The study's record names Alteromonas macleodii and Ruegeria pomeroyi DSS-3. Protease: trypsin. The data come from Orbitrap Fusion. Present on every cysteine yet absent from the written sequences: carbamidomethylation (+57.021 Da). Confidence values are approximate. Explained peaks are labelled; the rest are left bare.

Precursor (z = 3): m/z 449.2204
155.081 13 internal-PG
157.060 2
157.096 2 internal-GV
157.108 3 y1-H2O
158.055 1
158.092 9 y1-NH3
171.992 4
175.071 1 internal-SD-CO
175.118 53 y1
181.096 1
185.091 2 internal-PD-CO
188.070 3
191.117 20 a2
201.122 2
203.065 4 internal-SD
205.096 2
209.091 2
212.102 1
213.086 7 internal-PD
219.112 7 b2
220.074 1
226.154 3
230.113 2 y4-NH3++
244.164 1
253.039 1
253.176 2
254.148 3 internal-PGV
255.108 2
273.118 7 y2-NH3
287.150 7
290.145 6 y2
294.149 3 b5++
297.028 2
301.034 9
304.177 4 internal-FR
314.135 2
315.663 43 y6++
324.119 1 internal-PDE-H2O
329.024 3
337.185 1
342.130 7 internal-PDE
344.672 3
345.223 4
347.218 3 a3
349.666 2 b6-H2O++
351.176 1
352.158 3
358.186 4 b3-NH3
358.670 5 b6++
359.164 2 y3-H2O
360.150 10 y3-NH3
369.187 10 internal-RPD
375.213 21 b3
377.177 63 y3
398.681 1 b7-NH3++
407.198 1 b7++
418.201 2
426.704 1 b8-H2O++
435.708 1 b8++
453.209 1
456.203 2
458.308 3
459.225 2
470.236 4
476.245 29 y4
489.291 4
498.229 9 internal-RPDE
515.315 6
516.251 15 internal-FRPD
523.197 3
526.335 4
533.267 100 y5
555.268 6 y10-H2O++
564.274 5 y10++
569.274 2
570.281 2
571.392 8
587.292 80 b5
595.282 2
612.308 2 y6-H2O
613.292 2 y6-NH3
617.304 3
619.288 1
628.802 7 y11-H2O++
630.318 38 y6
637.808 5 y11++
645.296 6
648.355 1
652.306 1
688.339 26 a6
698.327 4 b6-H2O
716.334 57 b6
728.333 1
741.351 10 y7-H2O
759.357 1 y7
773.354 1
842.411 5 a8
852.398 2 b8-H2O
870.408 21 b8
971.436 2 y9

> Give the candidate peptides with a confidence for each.
AFRPDEPGVSDR [confident]

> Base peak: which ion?
The peak at m/z 533.267 comes from y5, that is, the last 5 residues (GVSDR), charge 1+.

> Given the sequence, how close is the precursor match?
Using the theoretical m/z of 449.2214, one obtains an error of -2.1 ppm.

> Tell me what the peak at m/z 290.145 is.
m/z 290.145 = y2; the last 2 residues (DR), charge 1+.

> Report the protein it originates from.
ATPase, MoxR family (SPO0139, Q5LWU6, Ruegeria pomeroyi), residues 243 to 254.